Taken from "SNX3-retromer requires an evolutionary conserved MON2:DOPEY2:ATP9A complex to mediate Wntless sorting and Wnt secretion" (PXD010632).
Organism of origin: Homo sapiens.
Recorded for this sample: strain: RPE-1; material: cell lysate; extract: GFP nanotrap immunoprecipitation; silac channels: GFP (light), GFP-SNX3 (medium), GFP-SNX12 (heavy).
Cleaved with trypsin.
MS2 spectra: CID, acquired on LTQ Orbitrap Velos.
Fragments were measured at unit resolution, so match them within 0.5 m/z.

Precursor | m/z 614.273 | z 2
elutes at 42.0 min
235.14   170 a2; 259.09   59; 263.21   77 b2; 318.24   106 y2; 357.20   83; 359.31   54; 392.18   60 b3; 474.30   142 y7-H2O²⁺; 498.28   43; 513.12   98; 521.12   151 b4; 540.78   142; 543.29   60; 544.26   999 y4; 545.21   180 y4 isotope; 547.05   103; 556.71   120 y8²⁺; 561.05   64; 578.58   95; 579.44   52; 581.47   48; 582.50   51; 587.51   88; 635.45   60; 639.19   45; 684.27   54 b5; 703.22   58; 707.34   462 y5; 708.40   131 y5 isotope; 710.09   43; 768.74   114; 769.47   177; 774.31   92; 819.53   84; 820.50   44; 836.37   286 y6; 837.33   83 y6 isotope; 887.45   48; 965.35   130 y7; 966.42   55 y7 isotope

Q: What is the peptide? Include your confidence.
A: DFEEYPEHR(+6)
Conf.: confident